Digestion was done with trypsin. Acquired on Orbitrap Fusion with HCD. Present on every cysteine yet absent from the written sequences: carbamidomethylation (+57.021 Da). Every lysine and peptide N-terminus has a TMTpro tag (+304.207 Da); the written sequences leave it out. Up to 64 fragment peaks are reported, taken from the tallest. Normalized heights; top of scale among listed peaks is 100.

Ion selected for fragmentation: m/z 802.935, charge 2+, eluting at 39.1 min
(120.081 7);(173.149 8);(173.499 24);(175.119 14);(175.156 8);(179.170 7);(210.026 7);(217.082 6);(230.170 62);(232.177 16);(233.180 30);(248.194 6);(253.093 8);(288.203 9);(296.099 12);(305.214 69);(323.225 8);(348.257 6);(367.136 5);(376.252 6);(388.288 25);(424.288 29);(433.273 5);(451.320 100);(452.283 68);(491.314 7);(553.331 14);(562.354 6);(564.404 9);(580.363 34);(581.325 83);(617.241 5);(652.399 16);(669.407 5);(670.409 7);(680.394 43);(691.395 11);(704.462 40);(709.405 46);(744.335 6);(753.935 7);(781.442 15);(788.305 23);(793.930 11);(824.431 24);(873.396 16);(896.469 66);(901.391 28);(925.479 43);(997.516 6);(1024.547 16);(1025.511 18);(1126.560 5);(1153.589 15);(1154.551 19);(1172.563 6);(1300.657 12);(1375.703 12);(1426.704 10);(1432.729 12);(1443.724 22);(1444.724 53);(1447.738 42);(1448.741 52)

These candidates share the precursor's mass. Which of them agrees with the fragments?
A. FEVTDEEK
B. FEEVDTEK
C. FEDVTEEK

Option: A; peptide: FEVTDEEK. Matches (b and y ions) = 14 for A, 8 for B and 10 for C.

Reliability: 0.99
Assigned peaks: 451.320 y1; 581.325 b2; 305.214 cleaved tag; 452.283 b1; 896.469 b5; 709.405 y3; 925.479 y5; 680.394 b3; 580.363 y2; 424.288 a1; 824.431 y4; 1154.551 b7; 1025.511 b6; 652.399 a3; 1024.547 y6; 1153.589 y7; 781.442 b4; 553.331 a2; 793.930 precursor-H2O++; 691.395 y3-H2O; 120.081 imm F; 997.516 a6; 562.354 y2-H2O; 217.082 internal TD; 1126.560 a7